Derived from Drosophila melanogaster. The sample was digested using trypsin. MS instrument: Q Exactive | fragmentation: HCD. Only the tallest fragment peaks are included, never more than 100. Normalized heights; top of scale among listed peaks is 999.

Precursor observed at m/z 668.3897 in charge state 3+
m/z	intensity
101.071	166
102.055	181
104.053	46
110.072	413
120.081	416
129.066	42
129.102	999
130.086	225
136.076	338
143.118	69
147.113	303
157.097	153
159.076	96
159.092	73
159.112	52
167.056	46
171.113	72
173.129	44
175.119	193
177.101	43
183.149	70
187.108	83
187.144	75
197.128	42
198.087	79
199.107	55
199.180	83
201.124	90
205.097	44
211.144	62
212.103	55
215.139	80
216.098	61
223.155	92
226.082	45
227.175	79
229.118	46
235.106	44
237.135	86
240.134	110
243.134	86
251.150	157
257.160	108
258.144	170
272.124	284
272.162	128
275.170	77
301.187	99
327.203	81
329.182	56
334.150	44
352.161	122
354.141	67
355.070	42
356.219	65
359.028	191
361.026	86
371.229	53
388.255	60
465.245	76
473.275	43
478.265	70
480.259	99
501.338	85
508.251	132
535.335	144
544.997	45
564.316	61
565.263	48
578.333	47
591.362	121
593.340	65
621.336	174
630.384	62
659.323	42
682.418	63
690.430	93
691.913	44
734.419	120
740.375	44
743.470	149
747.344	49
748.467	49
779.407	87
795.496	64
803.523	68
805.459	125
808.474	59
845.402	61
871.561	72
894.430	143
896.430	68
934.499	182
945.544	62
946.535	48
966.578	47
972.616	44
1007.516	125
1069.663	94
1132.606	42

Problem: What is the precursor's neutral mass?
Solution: Using (m/z − 1.00728) × 3, the mass is 2002.147 Da.

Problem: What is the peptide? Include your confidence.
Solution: GVDVHLLAEPTKLELLQK
Chance of being right: 99%
Other candidates: none close

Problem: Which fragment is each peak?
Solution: 129.102 a2, 110.072 imm. H, 147.113 y1, 272.124 b3, 130.086 y1-NH3, 934.499 b9, 102.055 imm. E, 621.336 b6, 258.144 y2-NH3, 101.071 imm. Q, 251.150 int HL, 157.097 b2, 743.470 y6, 535.335 y9 2+, 508.251 b5, 805.459 b8, 352.161 int DVH, 734.419 b7, 257.160 y2-H2O, 480.259 a5, 1069.663 y9, 223.155 int HL-CO, 243.134 int LE, 237.135 int VH, 501.338 y4, 199.180 int LL-CO, 327.203 int PTK, 215.139 int LE-CO, 227.175 int LL, 275.170 y2, 465.245 int DVHL, 171.113 int PT-CO, 871.561 y7, 356.219 int LEL, 593.340 a6, 682.418 int PTKLEL, 630.384 y5, 388.255 y3, 808.474 y14-NH3 2+, 199.107 int PT, 371.229 y3-NH3, 748.467 y13 2+, 972.616 y8, 691.913 y12 2+, 1132.606 b11

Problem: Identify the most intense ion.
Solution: m/z: 129.102 | Ion: a2 | Description: the first 2 residues (GV), charge 1+, minus CO